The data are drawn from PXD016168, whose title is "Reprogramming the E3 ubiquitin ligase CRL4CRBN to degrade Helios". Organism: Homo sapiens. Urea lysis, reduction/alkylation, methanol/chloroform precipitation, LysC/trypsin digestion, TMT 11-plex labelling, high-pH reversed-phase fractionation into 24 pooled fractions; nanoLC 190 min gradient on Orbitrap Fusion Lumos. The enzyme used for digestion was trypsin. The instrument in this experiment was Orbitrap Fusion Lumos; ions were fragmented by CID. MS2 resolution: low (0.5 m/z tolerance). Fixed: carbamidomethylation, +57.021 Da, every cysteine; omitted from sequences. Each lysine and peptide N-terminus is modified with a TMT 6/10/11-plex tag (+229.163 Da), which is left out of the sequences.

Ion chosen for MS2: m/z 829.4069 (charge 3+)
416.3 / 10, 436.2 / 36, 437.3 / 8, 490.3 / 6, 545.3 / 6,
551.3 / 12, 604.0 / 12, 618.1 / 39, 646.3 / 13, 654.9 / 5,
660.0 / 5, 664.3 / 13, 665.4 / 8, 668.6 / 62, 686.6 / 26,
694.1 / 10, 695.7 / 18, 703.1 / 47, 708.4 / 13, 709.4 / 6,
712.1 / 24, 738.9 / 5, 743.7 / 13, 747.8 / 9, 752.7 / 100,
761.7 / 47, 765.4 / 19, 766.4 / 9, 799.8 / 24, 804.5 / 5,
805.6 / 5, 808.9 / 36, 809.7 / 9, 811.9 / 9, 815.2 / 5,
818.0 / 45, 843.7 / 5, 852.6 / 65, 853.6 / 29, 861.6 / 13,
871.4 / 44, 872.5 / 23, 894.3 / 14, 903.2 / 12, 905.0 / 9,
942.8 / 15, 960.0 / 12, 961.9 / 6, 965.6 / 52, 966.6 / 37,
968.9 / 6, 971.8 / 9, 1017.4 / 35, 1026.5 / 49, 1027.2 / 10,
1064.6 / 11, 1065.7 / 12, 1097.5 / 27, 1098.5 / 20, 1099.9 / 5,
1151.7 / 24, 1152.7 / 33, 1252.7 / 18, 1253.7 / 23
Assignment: ADEYYPEHTSVLSTIDFGGR
Est. probability: 99%
Could also be: none found
PTMs: only the fixed ones | Explained intensity: 60% | Bonds covered: 15 of 19 | Source protein: Rho GTPase-activating protein 5 (ARHGAP5, Q13017) | Protein's organism: Homo sapiens
Explained peaks:
416.3: b2
436.2: y4
437.3: y4 isotope
545.3: b3
551.3: y5
664.3: y6
668.6: b9++
695.7: y13++
703.1: b10-H2O++
708.4: b4
709.4: b4 isotope
712.1: b10++
761.7: b11++
765.4: y7
766.4: y7 isotope
818.0: b12++
852.6: y8 or b13-H2O++
861.6: b13++
871.4: b5
872.5: b5 isotope
903.2: b14-H2O++
965.6: y9
966.6: y9 isotope
968.9: b15++
971.8: y17++
1026.5: b16++
1027.2: y18-H2O++
1064.6: y10
1097.5: b7
1098.5: b7 isotope
1099.9: b17++
1151.7: y11
1252.7: y12